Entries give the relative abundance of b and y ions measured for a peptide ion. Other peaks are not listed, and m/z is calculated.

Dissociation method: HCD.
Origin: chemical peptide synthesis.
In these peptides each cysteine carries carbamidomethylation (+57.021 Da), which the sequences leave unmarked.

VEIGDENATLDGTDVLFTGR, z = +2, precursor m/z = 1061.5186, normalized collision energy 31
175.1190	8	y1
229.1183	54	b2
232.1404	17	y2
333.1881	39	y3
342.2024	5	b3
480.2565	49	y4
514.2507	9	b5
593.3406	39	y5
643.2933	4	b6
692.4090	28	y6
757.3363	6	b7
807.4359	15	y7
828.3734	16	b8
908.4836	9	y8
929.4211	8	b9
947.4631	12	y18++
965.5051	87	y9
1080.5320	95	y10
1157.5321	5	b11
1193.6161	73	y11
1294.6637	100	y12
1365.7009	48	y13
1479.7438	40	y14
1529.6965	4	b15
1608.7864	16	y15
1723.8134	8	y16
1780.8348	20	y17
1893.9188	4	y18

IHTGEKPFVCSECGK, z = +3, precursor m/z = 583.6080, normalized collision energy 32
147.1128	8	y1
204.1343	13	y2
251.1503	100	b2
352.1979	11	b3
364.1649	22	y3
370.6387	4	y6++
382.2085	1	b7++
420.1729	1	y7++
455.7427	2	b8++
493.2075	6	y4
493.7072	1	y8++
505.2769	2	b9++
538.2620	5	b5
542.2335	16	y9++
580.2396	20	y5
606.2810	16	y10++
628.8082	1	b11++
666.3569	3	b6
670.8023	2	y11++
693.3295	1	b12++
699.3130	17	y12++
740.2702	51	y6
749.8369	79	y13++
801.8556	1	b14++
818.3663	6	y14++
839.3386	25	y7
910.4781	1	b8
986.4070	11	y8
1009.5466	1	b9
1083.4598	64	y9
1211.5547	2	y10

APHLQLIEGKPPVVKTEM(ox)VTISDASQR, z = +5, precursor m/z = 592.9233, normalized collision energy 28
169.0972	4	b2
175.1190	8	y1
195.6084	3	y3++
231.1270	3	y4++
288.6404	3	y5++
303.1775	7	y2
306.1561	2	b3
330.6950	4	b6++
332.1565	16	y6++
387.2371	5	b7++
388.6985	5	y7++
390.2096	43	y3
419.2401	2	b4
451.7584	2	b8++
461.2467	52	y4
544.3166	7	b10++
547.2987	40	b5
562.2742	4	y10++
576.2736	53	y5
641.3693	14	b12++
660.3828	16	b6
662.3678	20	b18+++
663.3057	100	y6
690.9036	7	b13++
695.3906	16	b19+++
729.0732	24	b20+++
730.0474	5	y20+++
740.4377	9	b14++
766.7678	5	b21+++
773.4669	5	b7
776.3897	33	y7
834.1208	6	b23+++
877.4374	4	y8
902.5094	6	b8
1087.6259	9	b10

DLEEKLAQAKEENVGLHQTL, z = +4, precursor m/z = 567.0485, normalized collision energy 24
132.1019	76	y1
229.1183	48	b2
233.1496	10	y2
334.6899	3	y6++
358.1609	10	b3
384.2242	5	y7++
464.2427	5	b8++
498.2671	10	y4
500.2510	6	b13+++
505.7669	5	y9++
563.8088	4	b10++
593.6635	6	y16+++
611.3511	10	y5
628.3301	5	b11++
635.6619	4	b17+++
636.6777	35	y17+++
668.3726	81	y6
669.8542	10	y12++
678.3481	20	b18+++
679.6919	100	y18+++
692.8514	12	b12++
712.0307	74	b19+++
728.3825	21	b6
733.8835	7	y13++
749.8728	75	b13++
767.4410	6	y7
769.4021	10	y14++
799.4070	6	b14++
799.4196	6	b7
825.9441	7	y15++

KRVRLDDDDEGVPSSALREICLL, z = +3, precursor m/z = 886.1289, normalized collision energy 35
132.1019	9	y1
245.1860	7	y2
270.6901	9	b4++
384.7456	60	b6++
442.2591	59	b7++
499.7725	70	b8++
557.2860	100	b9++
621.8073	20	b10++
629.8448	6	y11++
650.3180	70	b11++
699.8522	43	b12++
768.4839	5	b6
835.4106	3	b15++
870.9292	8	b16++
883.5108	4	b7
916.5284	4	y7
927.4713	5	b17++
987.5656	5	y8
998.5378	4	b8
1074.5975	13	y9
1161.6296	19	y10
1258.6824	59	y11

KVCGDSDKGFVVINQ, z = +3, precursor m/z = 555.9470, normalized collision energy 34
147.0764	100	y1
228.1707	11	b2
261.1194	40	y2
374.2034	4	y3
388.2013	8	b3
474.2162	6	b9++
547.7504	30	b10++
560.2497	10	b5
597.2846	71	b11++
639.8199	16	y12++
646.8188	37	b12++
703.3608	9	b13++
760.3823	5	b14++
762.3087	21	b7
890.4036	15	b8
947.4251	6	b9
1094.4935	7	b10
1193.5619	6	b11

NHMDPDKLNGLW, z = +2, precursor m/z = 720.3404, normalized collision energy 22
205.0972	14	y1
252.1091	42	b2
318.1812	7	y2
375.2027	3	y3
383.1496	18	b3
489.2456	2	y4
498.1765	43	b4
533.2427	5	b9++
561.7535	6	b10++
602.3297	2	y5
618.2955	100	b11++
663.3190	16	y11++
710.2562	6	b6
730.4246	2	y6
838.3512	4	b7
942.5043	43	y8
951.4353	7	b8
1057.5312	29	y9
1065.4781	6	b9
1122.4996	5	b10
1188.5718	40	y10
1235.5837	11	b11

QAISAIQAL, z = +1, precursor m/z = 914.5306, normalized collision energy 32
132.1019	7	y1
200.1030	54	b2
313.1870	96	b3
331.1976	12	y3
400.2191	32	b4
471.2562	100	b5
584.3402	26	b6
712.3988	7	b7
783.4359	12	b8

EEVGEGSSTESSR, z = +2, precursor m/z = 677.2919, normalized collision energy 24
259.0925	51	b2
349.1830	12	y3
358.1609	14	b3
415.1823	8	b4
478.2256	10	y4
548.2493	57	y11++
666.3053	31	y6
688.2784	8	b7
753.3373	20	y7
810.3588	100	y8
939.4014	21	y9
996.4229	77	y10
1095.4912	28	y11

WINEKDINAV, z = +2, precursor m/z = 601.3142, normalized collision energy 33
118.0863	58	y1
189.1234	79	y2
300.1707	63	b2
303.1663	10	y3
393.6927	8	b6++
414.2136	35	b3
450.2347	7	b7++
507.2562	5	b8++
543.2562	20	b4
659.3723	30	y6
786.3781	77	b6
788.4149	19	y7
899.4622	39	b7
902.4578	100	y8
1013.5051	33	b8
1015.5419	32	y9
1084.5422	9	b9

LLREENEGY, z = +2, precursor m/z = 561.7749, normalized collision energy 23
182.0812	64	y1
227.1754	8	b2
239.1026	75	y2
368.1452	8	y3
378.2060	6	b6++
383.2765	8	b3
442.7273	20	b7++
471.2380	43	b8++
482.1881	6	y4
512.3191	4	b4
611.2308	1	y5
641.3617	19	b5
740.2733	3	y6
755.4046	33	b6
884.4472	100	b7
896.3745	21	y7
941.4687	87	b8
1009.4585	5	y8